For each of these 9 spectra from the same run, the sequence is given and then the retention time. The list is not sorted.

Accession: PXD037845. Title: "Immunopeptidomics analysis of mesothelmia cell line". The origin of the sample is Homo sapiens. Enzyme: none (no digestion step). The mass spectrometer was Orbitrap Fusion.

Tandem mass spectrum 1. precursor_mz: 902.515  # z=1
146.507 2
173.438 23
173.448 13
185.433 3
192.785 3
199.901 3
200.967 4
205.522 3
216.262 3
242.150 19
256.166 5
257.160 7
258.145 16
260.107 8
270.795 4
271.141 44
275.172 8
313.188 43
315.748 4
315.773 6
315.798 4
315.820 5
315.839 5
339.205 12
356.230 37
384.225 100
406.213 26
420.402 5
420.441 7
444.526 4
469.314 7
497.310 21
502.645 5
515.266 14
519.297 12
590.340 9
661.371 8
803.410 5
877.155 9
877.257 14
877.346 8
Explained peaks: y2 275.17, y3 406.21, y4 519.30, y5 590.34, y6 661.37, b3 242.15, b4 313.19, b5 384.23, b6 497.31, y2-H2O 257.16, a5 356.23, a6 469.31, AIA internal 256.17, MQ internal 260.11
Putative peptide: GAIAAIMQK, 0.99
Eluted at 40.0 min

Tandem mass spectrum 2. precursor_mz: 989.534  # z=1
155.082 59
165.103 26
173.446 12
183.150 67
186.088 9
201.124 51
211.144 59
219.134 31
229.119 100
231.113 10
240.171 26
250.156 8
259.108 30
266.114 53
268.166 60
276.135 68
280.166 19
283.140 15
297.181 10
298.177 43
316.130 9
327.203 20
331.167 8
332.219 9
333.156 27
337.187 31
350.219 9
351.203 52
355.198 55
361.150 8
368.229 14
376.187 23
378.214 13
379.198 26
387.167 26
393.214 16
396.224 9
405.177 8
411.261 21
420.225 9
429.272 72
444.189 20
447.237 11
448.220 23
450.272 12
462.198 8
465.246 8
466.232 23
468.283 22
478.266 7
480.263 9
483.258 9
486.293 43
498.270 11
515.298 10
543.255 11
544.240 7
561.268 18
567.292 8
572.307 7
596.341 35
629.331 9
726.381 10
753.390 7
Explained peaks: y2 219.13, y3 332.22, y4 429.27, y5 486.29, b2 229.12, b3 376.19, b5 561.27, y4-H2O 411.26, y5-H2O 468.28, y6-H2O 596.34, b5-H2O 543.26, b5-NH3 544.24, b7-H2O 753.39, a2 201.12, GPL internal 268.17, PLS-H2O internal 280.17, QGP internal 283.14, PLS internal 298.18, FQG internal 333.16, GPLS internal 355.20, EFQ-H2O internal 387.17, QGPL internal 396.22, EFQ internal 405.18, EFQG internal 462.20
Putative peptide: VEFQGPLSI, 0.99
Eluted at 84.0 min

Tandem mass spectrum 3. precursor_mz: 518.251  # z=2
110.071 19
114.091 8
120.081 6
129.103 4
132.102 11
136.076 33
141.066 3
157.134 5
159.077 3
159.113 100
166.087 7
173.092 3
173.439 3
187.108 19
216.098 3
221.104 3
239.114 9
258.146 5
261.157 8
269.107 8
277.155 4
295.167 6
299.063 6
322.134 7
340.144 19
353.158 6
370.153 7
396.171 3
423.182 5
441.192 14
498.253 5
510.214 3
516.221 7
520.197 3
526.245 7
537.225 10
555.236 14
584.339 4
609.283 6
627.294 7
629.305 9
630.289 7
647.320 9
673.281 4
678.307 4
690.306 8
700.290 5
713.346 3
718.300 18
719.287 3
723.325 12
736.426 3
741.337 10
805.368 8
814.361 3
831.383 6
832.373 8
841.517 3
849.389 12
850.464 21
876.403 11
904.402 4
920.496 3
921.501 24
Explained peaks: y1 132.10, y2 295.17, y5 647.32, y7 849.39, b2 187.11, b3 258.15, b5 526.25, b6 627.29, b7 741.34, b8 904.40, y1-H2O 114.09, y2-H2O 277.16, y5-H2O 629.31, y5-NH3 630.29, y7-H2O 831.38, y7-NH3 832.37, b6-H2O 609.28, b7-H2O 723.33, a2 159.11, a5 498.25, a7 713.35, a8 876.40, TN internal 216.10, HT-H2O internal 221.10, HT internal 239.11, MH internal 269.11, AMH internal 340.14, HTN internal 353.16, MHT internal 370.15, AMHT internal 441.19, HTNY internal 516.22, immonium H 110.07, immonium Y 136.08
Putative peptide: SVAMHTNYL, 0.99
Eluted at 41.2 min

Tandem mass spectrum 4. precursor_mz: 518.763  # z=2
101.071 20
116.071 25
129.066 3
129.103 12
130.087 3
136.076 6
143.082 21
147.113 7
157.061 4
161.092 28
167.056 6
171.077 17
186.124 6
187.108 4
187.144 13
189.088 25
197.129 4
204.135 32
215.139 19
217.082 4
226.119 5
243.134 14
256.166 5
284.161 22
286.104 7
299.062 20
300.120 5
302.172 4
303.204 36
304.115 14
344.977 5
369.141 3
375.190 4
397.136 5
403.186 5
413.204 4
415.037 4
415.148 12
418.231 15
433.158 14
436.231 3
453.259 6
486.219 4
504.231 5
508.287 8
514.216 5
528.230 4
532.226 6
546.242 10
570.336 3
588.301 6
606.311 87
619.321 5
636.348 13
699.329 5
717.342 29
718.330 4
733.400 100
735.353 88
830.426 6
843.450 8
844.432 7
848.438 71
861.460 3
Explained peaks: y1 147.11, y2 204.14, y3 303.20, y4 418.23, y6 606.31, y7 735.35, y8 848.44, b2 189.09, b3 302.17, y1-H2O 129.10, y1-NH3 130.09, y2-H2O 186.12, y2-NH3 187.11, y6-H2O 588.30, y7-H2O 717.34, y7-NH3 718.33, y8-H2O 830.43, b2-H2O 171.08, b3-H2O 284.16, b4-H2O 413.20, a2 161.09, TL-CO internal 187.14, TL-H2O internal 197.13, TL internal 215.14, ES internal 217.08, LE internal 243.13, STD-H2O internal 286.10, STD internal 304.12, STDV internal 403.19, ESTD internal 433.16
Putative peptide: STLESTDVGK, 0.99
Eluted at 24.8 min

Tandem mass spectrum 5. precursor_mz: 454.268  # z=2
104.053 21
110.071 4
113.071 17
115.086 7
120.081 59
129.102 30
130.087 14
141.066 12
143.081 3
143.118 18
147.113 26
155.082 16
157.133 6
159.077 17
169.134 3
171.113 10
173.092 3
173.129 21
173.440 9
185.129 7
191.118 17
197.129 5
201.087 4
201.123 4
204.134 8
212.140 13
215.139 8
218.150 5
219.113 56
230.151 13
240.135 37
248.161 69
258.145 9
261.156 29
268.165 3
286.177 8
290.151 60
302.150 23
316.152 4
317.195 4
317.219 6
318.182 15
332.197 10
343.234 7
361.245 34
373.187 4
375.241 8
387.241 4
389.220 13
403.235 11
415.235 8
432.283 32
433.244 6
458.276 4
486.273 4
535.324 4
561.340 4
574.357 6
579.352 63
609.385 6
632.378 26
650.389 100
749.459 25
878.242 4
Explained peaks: y1 147.11, y2 248.16, y3 361.25, y4 432.28, y5 579.35, y6 650.39, y7 749.46, b2 159.08, b3 258.15, y1-H2O 129.10, y1-NH3 130.09, y3-H2O 343.23, y5-H2O 561.34, y6-H2O 632.38, b2-H2O 141.07, b3-H2O 240.14, a3 230.15, VA-CO internal 143.12, AL-CO internal 157.13, VA internal 171.11, TV-CO internal 173.13, AL internal 185.13, AF-CO internal 191.12, LT-H2O internal 197.13, TV internal 201.12, LT internal 215.14, AF internal 219.11, ALT-H2O internal 268.17, ALT internal 286.18, AFA internal 290.15, VAF internal 318.18, FAL internal 332.20, VAFA internal 389.22, AFAL internal 403.24, FALT internal 433.24, immonium F 120.08
Putative peptide: GTVAFALTK, 0.99
Eluted at 45.0 min

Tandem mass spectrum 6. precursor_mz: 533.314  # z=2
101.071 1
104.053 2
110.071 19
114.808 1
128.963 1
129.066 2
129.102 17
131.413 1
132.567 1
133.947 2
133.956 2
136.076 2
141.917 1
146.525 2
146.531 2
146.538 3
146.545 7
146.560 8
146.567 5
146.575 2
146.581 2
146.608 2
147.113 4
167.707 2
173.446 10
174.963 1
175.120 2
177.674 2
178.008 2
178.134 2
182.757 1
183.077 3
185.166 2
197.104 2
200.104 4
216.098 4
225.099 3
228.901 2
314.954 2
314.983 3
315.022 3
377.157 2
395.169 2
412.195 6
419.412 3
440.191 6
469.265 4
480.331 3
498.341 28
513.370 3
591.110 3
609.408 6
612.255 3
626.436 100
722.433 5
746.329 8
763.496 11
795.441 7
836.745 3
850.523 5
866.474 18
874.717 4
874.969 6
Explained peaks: y1 147.11, y5 626.44, y6 763.50, y7 850.52, b2 216.10, b4 440.19, y1-H2O 129.10, y5-NH3 609.41, a4 412.20, SH-CO internal 197.10, SH internal 225.10, PILR internal 480.33, immonium H 110.07
Putative peptide: TNSHPILRK, 0.98
Eluted at 27.2 min

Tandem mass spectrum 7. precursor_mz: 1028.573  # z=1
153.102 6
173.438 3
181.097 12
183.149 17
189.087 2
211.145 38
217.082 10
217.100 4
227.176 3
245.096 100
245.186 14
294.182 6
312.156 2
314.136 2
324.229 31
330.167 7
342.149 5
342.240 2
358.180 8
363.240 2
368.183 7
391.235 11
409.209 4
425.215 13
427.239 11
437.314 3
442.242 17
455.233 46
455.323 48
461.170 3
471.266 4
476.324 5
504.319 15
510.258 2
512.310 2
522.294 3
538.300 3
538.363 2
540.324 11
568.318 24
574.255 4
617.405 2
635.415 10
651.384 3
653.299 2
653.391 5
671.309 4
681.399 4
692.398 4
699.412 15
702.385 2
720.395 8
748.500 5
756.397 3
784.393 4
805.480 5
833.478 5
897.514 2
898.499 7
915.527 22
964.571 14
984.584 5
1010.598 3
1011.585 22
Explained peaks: y2 245.19, y4 455.32, y6 699.41, b2 217.08, b3 330.17, b5 574.26, b6 671.31, b7 784.39, y2-H2O 227.18, y4-H2O 437.31, y5-CH4SO 538.36, y6-CH4SO 635.42, y7-CH4SO 748.50, b4-H2O 409.21, b5-CH4SO 510.26, b6-H2O 653.30, b7-CH4SO 720.40, b8-CH4SO 833.48, a2 189.09, a7 756.40, precursor-CH4SO 964.57
Putative peptide: SELPM(ox)PLLI, 0.99
Eluted at 92.1 min

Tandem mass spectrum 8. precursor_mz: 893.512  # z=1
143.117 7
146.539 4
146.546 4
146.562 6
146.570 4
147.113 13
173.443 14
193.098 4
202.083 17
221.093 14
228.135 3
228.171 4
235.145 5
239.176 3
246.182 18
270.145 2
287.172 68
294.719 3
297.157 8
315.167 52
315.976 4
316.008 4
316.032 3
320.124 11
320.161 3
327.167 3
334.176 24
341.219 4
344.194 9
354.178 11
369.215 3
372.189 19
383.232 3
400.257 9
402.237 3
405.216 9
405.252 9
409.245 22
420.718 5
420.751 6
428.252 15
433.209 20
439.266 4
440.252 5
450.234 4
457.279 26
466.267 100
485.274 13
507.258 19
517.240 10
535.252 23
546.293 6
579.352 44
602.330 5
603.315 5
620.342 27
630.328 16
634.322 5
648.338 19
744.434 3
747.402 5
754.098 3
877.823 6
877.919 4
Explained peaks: y1 147.11, y2 246.18, y3 409.25, y4 466.27, y5 579.35, b3 202.08, b4 315.17, b5 428.25, b6 485.27, b7 648.34, b8 747.40, y2-H2O 228.17, b4-H2O 297.16, b7-H2O 630.33, a4 287.17, a5 400.26, a6 457.28, a7 620.34, GY-CO internal 193.10, GY internal 221.09, GGI internal 228.14, GYV internal 320.16, IGY internal 334.18, GGII internal 341.22
Putative peptide: SGGIIGYVK, 0.99
Eluted at 43.0 min

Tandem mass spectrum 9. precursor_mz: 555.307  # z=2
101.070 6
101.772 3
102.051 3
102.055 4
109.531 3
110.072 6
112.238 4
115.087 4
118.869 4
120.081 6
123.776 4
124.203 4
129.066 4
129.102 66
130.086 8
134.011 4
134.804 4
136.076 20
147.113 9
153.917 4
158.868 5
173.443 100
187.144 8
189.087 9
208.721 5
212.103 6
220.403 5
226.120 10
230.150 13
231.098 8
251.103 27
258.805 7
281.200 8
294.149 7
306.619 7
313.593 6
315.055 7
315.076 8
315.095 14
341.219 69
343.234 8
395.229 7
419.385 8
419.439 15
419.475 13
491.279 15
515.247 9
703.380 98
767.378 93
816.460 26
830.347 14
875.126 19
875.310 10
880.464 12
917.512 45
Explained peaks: y1 147.11, y3 395.23, y6 767.38, y7 880.46, b2 230.15, b3 343.23, y1-H2O 129.10, y1-NH3 130.09, y6-CH4SO 703.38, y7-CH4SO 816.46, y8-CH4SO 917.51, immonium Q 101.07, immonium F 120.08
Putative peptide: KTLPQM(ox)FTK, 0.95
Eluted at 28.0 min